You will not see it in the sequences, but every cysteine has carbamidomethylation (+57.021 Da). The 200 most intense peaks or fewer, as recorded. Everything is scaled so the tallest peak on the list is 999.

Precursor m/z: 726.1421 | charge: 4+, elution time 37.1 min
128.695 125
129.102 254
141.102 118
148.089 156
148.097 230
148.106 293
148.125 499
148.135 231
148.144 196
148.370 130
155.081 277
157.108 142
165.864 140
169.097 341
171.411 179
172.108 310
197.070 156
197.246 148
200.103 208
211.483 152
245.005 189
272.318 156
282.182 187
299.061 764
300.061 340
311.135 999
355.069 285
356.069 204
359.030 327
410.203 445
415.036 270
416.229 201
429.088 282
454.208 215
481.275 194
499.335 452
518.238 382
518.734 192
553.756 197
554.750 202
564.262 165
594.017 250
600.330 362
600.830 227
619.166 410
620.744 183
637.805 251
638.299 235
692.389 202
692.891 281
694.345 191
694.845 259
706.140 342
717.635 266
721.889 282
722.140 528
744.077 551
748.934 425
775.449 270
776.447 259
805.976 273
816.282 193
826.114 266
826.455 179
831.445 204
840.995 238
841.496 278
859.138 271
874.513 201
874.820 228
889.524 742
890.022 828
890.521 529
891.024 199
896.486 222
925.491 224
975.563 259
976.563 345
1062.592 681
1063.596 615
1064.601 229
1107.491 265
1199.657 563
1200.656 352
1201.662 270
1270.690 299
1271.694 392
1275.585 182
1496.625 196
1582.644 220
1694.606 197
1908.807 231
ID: QAQVVM[Oxidation]HDQAPALIIAHSTVFEPVRK (prob. 0.90)
Modifications: oxidation on M6
Intensity explained: 53%
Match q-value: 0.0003
Protein: Dipeptide-binding protein (dppA, P23847)
Protein positions: 489-514
Protein's organism: Escherichia coli
Neutral mass: 2900.539 Da
Stretches of unproven order: Q1-A2, Q3-A10, A12-L13, F21-E22, P23-K26
Matched peaks: 129.102 y1-H2O, 172.108 a2, 200.103 b2, 282.182 internal-PAL, 311.135 b3-NH3, 410.203 b4-NH3, 454.208 b8-H2O++, 499.335 y4, 518.238 b9-H2O++, 553.756 b10-H2O++, 600.330 y10++, 600.830 y10++ 13C, 637.805 b12-H2O++, 692.389 y12++, 692.891 y12++ 13C, 694.345 b13-H2O++, 694.845 b13-H2O++ 13C, 721.889 parent-NH3++++, 722.140 parent-NH3++++ 13C, 748.934 y13++, 775.449 y6, 776.447 y6 13C, 840.995 y15++, 841.496 y15++ 13C, 874.513 y7, 889.524 y16++, 890.022 y16++ 13C, 890.521 y16++ 13C2, 891.024 y16++ 13C3, 975.563 y8, 1062.592 y9, 1063.596 y9 13C, 1064.601 y9 13C2, 1107.491 b10-NH3, 1199.657 y10, 1200.656 y10 13C, 1201.662 y10 13C2, 1270.690 y11, 1271.694 y11 13C, 1275.585 b12-NH3

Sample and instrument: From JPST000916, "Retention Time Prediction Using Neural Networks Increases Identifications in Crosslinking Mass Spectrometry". The biological source of the sample is Escherichia coli. Conditions of this sample: material: Fanconi anaemia monoubiquitin ligase complex; extract: SCX fractionation; fraction: SCX 25 to 28. The enzyme used for digestion was trypsin. Acquisition was done on Q Exactive.